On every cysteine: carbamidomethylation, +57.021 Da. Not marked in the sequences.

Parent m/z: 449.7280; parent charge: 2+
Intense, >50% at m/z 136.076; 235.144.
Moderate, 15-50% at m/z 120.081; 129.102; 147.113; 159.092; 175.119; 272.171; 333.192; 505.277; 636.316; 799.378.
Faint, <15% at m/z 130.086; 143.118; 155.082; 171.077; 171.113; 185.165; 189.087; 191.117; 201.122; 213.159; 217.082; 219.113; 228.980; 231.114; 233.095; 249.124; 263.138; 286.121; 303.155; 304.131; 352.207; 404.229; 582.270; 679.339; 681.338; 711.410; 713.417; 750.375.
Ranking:
1) VYMTAWK - 99%
Formula: C43H63N9O10S | Calculated monoisotopic mass: 897.4419 Da | Residues the ladder does not order: none
Identified fragments: 136.08 (imm Y) | 235.14 (a2) | 636.32 (y5) | 333.19 (y2) | 799.38 (y6) | 129.10 (y1-H2O) | 147.11 (y1) | 505.28 (y4) | 159.09 (imm W) | 286.12 (int MTA-H2O) | 404.23 (y3) | 263.14 (b2) | 130.09 (y1-NH3) | 233.10 (int MT) | 304.13 (int MTA)

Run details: Conditions of this sample: organism: Metallosphaera javensis; material: whole cells; treatment: none (host monoculture). Cleaved with trypsin. Instrument: Orbitrap Exploris 480; fragmentation: HCD.